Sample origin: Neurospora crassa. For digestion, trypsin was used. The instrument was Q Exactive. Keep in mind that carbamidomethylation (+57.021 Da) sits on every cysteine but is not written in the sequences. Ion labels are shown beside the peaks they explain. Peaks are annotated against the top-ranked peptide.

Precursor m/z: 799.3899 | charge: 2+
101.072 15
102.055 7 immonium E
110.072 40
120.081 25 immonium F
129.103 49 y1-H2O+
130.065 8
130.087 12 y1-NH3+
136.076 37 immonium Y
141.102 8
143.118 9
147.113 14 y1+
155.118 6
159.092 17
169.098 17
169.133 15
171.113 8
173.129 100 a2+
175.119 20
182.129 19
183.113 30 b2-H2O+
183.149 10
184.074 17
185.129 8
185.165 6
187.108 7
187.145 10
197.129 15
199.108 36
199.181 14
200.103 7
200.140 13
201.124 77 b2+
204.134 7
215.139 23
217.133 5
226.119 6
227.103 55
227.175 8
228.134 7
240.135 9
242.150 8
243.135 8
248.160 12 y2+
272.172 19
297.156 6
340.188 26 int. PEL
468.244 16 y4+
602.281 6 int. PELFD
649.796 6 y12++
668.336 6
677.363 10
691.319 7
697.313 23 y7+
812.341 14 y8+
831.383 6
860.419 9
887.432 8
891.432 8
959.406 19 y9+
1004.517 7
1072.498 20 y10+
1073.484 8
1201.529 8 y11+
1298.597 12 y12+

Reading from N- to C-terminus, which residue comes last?
K, lysine.

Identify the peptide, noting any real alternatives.
SIVPELFDGGDGYTK
Confidence: 0.99

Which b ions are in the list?
b2.

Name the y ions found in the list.
y1, y2, y4, y7, y8, y9, y10, y11 and y12.

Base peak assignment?
Ion a2+ is the peak at m/z 173.129: the first 2 residues (SI), charge 1+, minus CO.

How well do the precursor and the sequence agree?
The theoretical m/z is 799.3909, which gives an error of -1.2 ppm.